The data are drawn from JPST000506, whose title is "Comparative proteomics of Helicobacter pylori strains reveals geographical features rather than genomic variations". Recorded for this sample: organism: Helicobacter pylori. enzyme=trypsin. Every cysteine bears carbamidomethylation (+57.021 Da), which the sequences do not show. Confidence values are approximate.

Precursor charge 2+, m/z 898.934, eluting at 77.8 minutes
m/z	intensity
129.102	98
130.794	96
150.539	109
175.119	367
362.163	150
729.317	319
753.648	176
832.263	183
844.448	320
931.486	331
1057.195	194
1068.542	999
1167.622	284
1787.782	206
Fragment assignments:
175.119,y1
729.317,b6
844.448,y7
931.486,y8
1068.542,y9
1167.622,y10
Suggested sequence: SFEEHVHSLEQAIDR
Probability correct: 90%
Other possibilities: none
Mods: none; Monoisotopic mass: 1795.8489 Da; Bonds covered: 5 of 14; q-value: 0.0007